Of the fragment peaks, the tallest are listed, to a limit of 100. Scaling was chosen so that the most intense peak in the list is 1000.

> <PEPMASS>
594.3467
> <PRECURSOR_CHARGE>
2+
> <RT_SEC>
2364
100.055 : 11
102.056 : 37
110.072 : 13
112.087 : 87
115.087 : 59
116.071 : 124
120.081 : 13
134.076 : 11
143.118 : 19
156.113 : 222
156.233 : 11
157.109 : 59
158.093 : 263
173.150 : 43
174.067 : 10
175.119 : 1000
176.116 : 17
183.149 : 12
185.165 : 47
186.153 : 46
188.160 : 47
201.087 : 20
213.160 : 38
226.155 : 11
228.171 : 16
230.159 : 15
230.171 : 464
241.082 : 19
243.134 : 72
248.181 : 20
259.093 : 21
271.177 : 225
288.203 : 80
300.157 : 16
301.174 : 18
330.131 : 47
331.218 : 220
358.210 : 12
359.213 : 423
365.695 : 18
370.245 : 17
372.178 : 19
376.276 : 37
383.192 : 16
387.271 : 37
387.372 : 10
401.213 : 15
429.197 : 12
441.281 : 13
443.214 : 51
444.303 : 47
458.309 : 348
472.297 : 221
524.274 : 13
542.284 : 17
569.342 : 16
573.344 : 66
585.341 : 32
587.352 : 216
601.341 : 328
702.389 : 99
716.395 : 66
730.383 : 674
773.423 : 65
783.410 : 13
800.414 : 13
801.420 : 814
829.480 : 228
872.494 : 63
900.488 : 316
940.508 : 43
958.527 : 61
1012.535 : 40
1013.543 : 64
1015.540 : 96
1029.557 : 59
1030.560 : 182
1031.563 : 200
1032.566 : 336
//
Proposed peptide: [TMT6plex]-ELEEAVLR 99%
Modified residues: a TMT 6/10/11-plex tag on the N-terminus; Chemical formula: C49[13C]4H91N12[15N]O17; Theoretical neutral mass: 1186.6760 Da; Share of listed intensity explained: 78%; Protein match: Myosin-7B (Myh7b, A2AQP0); Organism: Mus musculus; Precursor neutral mass: 1186.679 Da; Order taken from the database: none
Ions assigned: 102.06 [imm. E], 112.09 [imm. R-NH3], 157.11 [y1-H2O], 158.09 [y1-NH3], 175.12 [y1], 185.17 [internal-VL-CO], 201.09 [internal-EA], 213.16 [internal-VL], 230.17 [intact tag], 241.08 [internal-EE-H2O], 243.13 [internal-LE], 259.09 [internal-EE], 271.18 [y2-NH3], 288.20 [y2], 300.16 [internal-EAV], 330.13 [internal-EEA], 331.22 [a1], 359.21 [b1], 370.25 [y3-NH3], 372.18 [internal-LEE], 387.27 [y3], 429.20 [internal-EEAV], 441.28 [y4-NH3], 443.21 [internal-LEEA], 444.30 [a2], 458.31 [y4], 472.30 [b2], 569.34 [y5-H2O], 573.34 [a3], 585.34 [p-H2O^2], 587.35 [y5], 601.34 [b3], 702.39 [a4], 716.40 [y6], 730.38 [b4], 773.42 [a5], 783.41 [b5-H2O], 801.42 [b5], 829.48 [y7], 872.49 [a6], 900.49 [b6]

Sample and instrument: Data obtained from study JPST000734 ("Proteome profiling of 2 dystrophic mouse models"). Source species: Mus musculus. Conditions of this sample: strain: C57BL/6 background; material: tibialis anterior muscle; health: mixed: healthy and Duchenne muscular dystrophy models; time: 80 weeks of age; multiplexed genotypes: wild type, mdx, mdx52 (3 mice each); fraction: IEF fraction 30. The protein sample was treated with trypsin for digestion. MS2 spectra: HCD, acquired on Q Exactive.